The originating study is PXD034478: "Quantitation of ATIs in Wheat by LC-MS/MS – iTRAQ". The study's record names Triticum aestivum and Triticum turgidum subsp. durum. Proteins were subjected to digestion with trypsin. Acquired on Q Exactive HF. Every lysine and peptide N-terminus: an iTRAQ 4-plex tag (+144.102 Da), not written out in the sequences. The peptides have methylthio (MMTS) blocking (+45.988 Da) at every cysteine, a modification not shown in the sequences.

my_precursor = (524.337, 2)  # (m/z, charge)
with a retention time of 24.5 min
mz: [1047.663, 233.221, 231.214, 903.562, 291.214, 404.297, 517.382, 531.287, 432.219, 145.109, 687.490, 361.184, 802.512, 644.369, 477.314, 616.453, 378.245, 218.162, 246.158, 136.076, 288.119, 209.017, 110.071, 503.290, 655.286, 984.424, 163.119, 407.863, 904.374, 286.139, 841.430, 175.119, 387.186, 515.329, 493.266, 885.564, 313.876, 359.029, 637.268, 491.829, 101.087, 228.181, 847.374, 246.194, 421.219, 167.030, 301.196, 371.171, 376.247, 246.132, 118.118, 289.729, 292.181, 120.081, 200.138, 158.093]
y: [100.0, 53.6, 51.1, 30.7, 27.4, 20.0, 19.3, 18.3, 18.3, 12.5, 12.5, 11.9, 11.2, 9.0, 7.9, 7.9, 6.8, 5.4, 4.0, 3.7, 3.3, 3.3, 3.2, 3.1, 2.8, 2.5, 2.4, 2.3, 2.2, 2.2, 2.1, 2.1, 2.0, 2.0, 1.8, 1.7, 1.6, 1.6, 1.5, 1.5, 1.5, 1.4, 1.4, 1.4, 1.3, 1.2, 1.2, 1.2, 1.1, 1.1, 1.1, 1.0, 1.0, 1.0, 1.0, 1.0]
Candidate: TDAVLLK (99%)
Modified residues: only the fixed ones
Formula: C42[13C]6H86N10[15N]2O13
Explained intensity: 57%
Backbone bonds with an ion: 6 of 6
Observed mass: 1046.659 Da
Stretches of unproven order: none
Assignments: 145.109 (intact tag), 218.162 (a1), 246.158 (b1), 286.139 (DAV internal), 291.214 (y1), 361.184 (b2), 404.297 (y2), 432.219 (b3), 503.290 (a4), 515.329 (p-H2O^2+), 517.382 (y3), 531.287 (b4), 616.453 (y4), 644.369 (b5), 687.490 (y5), 802.512 (y6), 1047.663 (p)